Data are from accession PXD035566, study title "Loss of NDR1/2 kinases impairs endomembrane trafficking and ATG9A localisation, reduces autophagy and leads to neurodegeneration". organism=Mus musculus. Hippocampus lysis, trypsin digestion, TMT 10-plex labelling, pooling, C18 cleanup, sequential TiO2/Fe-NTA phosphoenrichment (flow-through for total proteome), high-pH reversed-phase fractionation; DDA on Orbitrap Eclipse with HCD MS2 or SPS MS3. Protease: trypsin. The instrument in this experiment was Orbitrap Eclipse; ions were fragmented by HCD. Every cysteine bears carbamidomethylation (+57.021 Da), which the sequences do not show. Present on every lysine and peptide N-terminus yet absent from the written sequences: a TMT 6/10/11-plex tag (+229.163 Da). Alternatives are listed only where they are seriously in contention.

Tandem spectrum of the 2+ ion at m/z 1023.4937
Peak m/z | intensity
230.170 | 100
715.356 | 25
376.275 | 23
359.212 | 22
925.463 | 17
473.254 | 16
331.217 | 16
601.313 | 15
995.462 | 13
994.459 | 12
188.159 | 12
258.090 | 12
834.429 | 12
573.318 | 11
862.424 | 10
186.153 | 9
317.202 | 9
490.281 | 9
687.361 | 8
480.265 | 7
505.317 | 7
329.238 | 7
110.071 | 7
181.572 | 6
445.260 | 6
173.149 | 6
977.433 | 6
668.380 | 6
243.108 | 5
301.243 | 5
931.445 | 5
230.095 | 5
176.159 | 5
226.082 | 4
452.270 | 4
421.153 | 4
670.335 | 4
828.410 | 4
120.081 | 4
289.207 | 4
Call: ENQNFCVPCYEK
Confidence: 99%
Could also be: n/a
Mods: only the fixed ones | Elemental formula: C83[13C]8H138N20[15N]2O27S2 | Calculated mass: 2044.9752 Da | Precursor mass error: -1.2 ppm | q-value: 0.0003 | Organism: Mus musculus | Measured neutral mass: 2044.973 Da
Marked peaks:
- y1, 376.275
- y2, 505.317
- y3, 668.380
- y4, 828.410
- y5, 925.463
- b1, 359.212
- b2, 473.254
- b3, 601.313
- b4, 715.356
- b5, 862.424
- a1, 331.217
- a2, 445.260
- a3, 573.318
- a4, 687.361
- a5, 834.429
- int(PCY), 421.153
- Imm-F, 120.081
- intact tag, 230.170